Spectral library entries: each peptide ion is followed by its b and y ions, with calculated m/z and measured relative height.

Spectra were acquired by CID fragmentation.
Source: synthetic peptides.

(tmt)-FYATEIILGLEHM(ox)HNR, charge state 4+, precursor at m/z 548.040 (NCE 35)
355.66; 2 (y5²⁺)
374.85; 2 (y9³⁺)
377.24; 3 (b1)
412.55; 14 (y10³⁺)
420.18; 2 (y6²⁺)
426.22; 1 (y3)
450.24; 10 (y11³⁺)
476.72; 9 (y7²⁺)
505.24; 100 (y8²⁺)
526.94; 9 (y13³⁺)
540.30; 3 (b2)
561.78; 57 (y9²⁺)
573.26; 1 (y4)
611.34; 9 (b3)
618.32; 62 (y10²⁺)
634.33; 1 (b14³⁺)
674.86; 27 (y11²⁺)
712.39; 5 (b4)
739.38; 12 (y12²⁺)
789.91; 3 (y13²⁺)
841.43; 21 (b5)
954.51; 12 (b6)
1067.60; 3 (b7)

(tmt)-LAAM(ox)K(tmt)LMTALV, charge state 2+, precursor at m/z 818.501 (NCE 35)
343.25; 5 (b1)
414.29; 5 (b2)
485.33; 3 (b3)
495.31; 2 (b5²⁺)
551.86; 7 (b6²⁺)
617.38; 20 (b7²⁺)
632.36; 3 (b4)
647.38; 2 (y6)
667.90; 20 (b8²⁺)
703.42; 82 (b9²⁺)
759.96; 100 (b10²⁺)
989.62; 1 (b5)
1004.64; 2 (y7)
1102.71; 1 (b6)
1151.67; 2 (y8)
1222.71; 3 (y9)
1233.75; 2 (b7)
1293.75; 4 (y10)
1334.79; 2 (b8)
1405.83; 2 (b9)

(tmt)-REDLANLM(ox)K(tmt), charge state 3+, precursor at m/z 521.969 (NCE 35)
193.64; 3 (b1²⁺)
258.16; 5 (b2²⁺)
262.16; 2 (y2²⁺)
315.67; 100 (b3²⁺)
318.70; 6 (y3²⁺)
372.22; 9 (b4²⁺)
375.72; 3 (y4²⁺)
376.28; 20 (y1)
386.27; 1 (b1)
407.73; 11 (b5²⁺)
464.76; 34 (b6²⁺)
594.82; 12 (b8²⁺)
630.34; 2 (b3)
636.40; 10 (y3)
743.42; 1 (b4)
750.44; 3 (y4)
814.46; 5 (b5)
821.48; 2 (y5)
928.50; 6 (b6)
934.56; 15 (y6)

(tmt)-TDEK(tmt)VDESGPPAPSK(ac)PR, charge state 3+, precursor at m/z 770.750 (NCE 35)
272.17; 2 (y2)
313.68; 2 (y5²⁺)
331.22; 2 (b1)
397.73; 1 (y7²⁺)
442.28; 1 (y3)
446.24; 31 (b2)
466.78; 8 (b4²⁺)
516.31; 9 (b5²⁺)
529.31; 3 (y4)
573.82; 100 (b6²⁺)
575.29; 9 (b3)
626.36; 24 (y5)
638.35; 26 (b7²⁺)
681.86; 20 (b8²⁺)
697.40; 8 (y6)
710.37; 35 (b9²⁺)
758.90; 11 (b10²⁺)
794.45; 19 (y7)
807.42; 7 (b11²⁺)
842.94; 30 (b12²⁺)
868.48; 12 (y14²⁺)
891.50; 26 (y8)
933.00; 37 (y15²⁺)
934.99; 7 (b14²⁺)
948.53; 15 (y9)
990.52; 12 (y16²⁺)
1020.04; 8 (b15²⁺)
1031.61; 2 (b5)
1035.56; 18 (y10)
1068.56; 11 (b16²⁺)
1146.64; 11 (b6)
1164.60; 44 (y11)
1275.68; 1 (b7)
1279.63; 4 (y12)
1362.72; 2 (b8)
1378.70; 2 (y13)
1419.74; 4 (b9)

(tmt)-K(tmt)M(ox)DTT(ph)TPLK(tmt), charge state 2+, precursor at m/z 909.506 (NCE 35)
376.28; 50 (y1)
434.74; 2 (y5²⁺)
485.26; 2 (y6²⁺)
489.36; 7 (y2)
566.28; 4 (b5²⁺)
586.41; 85 (y3)
587.43; 25 (b1)
616.30; 2 (y8²⁺)
665.33; 4 (b7²⁺)
687.46; 100 (y4)
721.87; 39 (b8²⁺)
734.46; 10 (b2)
849.49; 81 (b3)
868.47; 41 (y5)
950.54; 4 (b4)
969.52; 43 (y6)
1084.55; 6 (y7)
1131.55; 3 (b5)
1231.58; 5 (y8)
1232.60; 5 (b6)
1442.74; 10 (b8)

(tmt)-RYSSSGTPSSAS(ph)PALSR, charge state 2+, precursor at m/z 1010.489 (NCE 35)
375.24; 2 (y3)
386.27; 7 (b1)
446.27; 2 (y4)
526.74; 3 (y10²⁺)
543.32; 100 (y5)
549.33; 5 (b2)
636.37; 5 (b3)
655.83; 1 (b11²⁺)
710.32; 4 (y6)
723.40; 4 (b4)
781.36; 4 (y7)
787.86; 2 (b13²⁺)
810.43; 4 (b5)
817.86; 2 (y16²⁺)
823.37; 4 (b14²⁺)
867.45; 8 (b6)
868.39; 11 (y8)
923.43; 15 (b16²⁺)
955.42; 16 (y9)
968.50; 34 (b7)
1052.48; 18 (y10)
1065.55; 1 (b8)
1152.58; 6 (b9)
1153.52; 5 (y11)
1210.55; 5 (y12)
1239.62; 4 (b10)
1297.58; 2 (y13)
1310.65; 11 (b11)
1384.61; 3 (y14)
1471.64; 2 (y15)
1477.65; 5 (b12)
1634.71; 3 (y16)
1645.74; 4 (b14)
1758.83; 8 (b15)
1845.86; 2 (b16)